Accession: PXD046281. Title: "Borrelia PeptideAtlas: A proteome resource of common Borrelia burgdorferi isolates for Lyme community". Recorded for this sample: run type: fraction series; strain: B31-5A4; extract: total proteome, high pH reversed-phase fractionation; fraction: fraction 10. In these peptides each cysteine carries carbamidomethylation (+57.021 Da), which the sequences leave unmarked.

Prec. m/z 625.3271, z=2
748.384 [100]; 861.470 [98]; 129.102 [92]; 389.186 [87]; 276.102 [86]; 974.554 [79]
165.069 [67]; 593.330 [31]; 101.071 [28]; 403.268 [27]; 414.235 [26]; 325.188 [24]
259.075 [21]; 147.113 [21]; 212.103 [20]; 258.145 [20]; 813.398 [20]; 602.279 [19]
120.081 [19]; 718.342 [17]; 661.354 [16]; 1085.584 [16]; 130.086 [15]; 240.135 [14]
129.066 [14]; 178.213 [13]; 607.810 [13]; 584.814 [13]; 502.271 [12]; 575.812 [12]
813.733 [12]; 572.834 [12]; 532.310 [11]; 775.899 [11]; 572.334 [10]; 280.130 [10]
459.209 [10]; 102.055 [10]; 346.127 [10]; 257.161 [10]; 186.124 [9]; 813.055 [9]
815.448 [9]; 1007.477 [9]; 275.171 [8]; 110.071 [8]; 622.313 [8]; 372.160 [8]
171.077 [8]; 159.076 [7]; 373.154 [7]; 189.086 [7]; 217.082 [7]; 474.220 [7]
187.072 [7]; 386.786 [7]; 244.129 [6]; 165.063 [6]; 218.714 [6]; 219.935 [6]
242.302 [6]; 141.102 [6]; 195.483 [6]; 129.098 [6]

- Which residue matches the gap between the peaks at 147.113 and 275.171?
  Gap: 128.058 | Match: glutamine (Q) | Residue mass: 128.059

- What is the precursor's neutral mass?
  Result 1248.640 Da; calc: (m/z − 1.00728) × 2.

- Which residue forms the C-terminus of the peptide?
  K, lysine.

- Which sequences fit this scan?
    M(+15.99)QLISEEKQK, probability 99%

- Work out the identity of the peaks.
  101.071 is imm Q | 102.055 is imm E | 129.102 is y_1-18 | 130.086 is y_1-17 | 147.113 is y_1 | 189.086 is SE-28 internal | 212.103 is b_2-64 | 217.082 is SE internal | 257.161 is y_2-18 | 258.145 is y_2-17 | 259.075 is b_2-17 | 275.171 is y_2 | 276.102 is b_2 | 325.188 is b_3-64 | 346.127 is SEE internal | 372.160 is b_3-17 | 389.186 is b_3 | 403.268 is y_3 | 459.209 is ISEE internal | 474.220 is SEEK internal | 502.271 is b_4 | 532.310 is y_4 | 593.330 is precursor-64^2 | 661.354 is y_5 | 718.342 is b_6 | 748.384 is y_6 | 861.470 is y_7 | 974.554 is y_8 | 1085.584 is y_9-17

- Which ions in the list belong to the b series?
  b2, b3, b4 and b6.